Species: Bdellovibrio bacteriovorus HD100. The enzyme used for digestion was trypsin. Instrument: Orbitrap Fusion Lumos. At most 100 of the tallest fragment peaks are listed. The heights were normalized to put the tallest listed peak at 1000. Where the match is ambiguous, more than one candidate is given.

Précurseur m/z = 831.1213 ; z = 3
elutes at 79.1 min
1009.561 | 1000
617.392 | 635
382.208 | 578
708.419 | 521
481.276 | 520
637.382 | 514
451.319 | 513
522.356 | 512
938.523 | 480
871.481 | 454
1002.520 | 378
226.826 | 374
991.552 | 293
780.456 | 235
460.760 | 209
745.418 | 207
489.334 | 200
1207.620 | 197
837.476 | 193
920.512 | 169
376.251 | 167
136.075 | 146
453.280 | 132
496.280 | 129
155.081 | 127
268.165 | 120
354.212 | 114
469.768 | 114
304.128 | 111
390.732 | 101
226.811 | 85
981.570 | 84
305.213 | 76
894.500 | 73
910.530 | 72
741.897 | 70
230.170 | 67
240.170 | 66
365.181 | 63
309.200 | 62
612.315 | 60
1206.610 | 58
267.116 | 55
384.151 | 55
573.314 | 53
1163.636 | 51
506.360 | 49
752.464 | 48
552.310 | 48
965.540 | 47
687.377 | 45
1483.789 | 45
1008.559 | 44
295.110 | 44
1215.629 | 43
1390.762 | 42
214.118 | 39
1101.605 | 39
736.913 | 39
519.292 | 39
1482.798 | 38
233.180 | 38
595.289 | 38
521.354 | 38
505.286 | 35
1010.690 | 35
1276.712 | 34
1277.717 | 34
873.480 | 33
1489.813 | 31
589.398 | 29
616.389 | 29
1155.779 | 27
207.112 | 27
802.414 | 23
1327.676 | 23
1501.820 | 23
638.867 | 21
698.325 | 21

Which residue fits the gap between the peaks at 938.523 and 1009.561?
The step is 71.038; alanine (A) has residue mass 71.037 and matches it.

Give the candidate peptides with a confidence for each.
[+304.2071]-ALQYGTAPGLNVMYADAK[+304.2071]
Confidence: near certain
Alternative assignments: none close

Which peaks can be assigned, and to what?
451.319: y1 +K[+304.2071]
522.356: y2 +A
637.382: y3 +D
708.419: y4 +A
871.481: y5 +Y
1002.520: y6 +M
1215.629: y8 +NV
1482.798: y11 +PGL
741.897: y11²⁺
376.251: b1 +[+304.2071]-A
489.334: b2 +L
617.392: b3 +Q
780.456: b4 +Y
837.476: b5 +G
938.523: b6 +T
1009.561: b7 +A
1163.636: b9 +PG
1276.712: b10 +L
1390.762: b11 +N
920.512: b6-H2O
991.552: b7-H2O
589.398: a3
752.464: a4
910.530: a6
981.570: a7
155.081: internal PG
214.118: internal NV
267.116: internal MY-CO
268.165: internal PGL
295.110: internal MY
382.208: internal PGLN
481.276: internal PGLNV
612.315: internal PGLNVM
136.075: immonium Y
305.213: tag ion
1277.717: b10+i
1483.789: y11+i

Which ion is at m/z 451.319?
Assignment for m/z 451.319: y1, i.e. the last residue (K), charge 1+.

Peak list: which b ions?
b1, b2, b3, b4, b5, b6, b7, b9, b10 and b11.

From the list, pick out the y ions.
y1, y2, y3, y4, y5, y6, y8 and y11.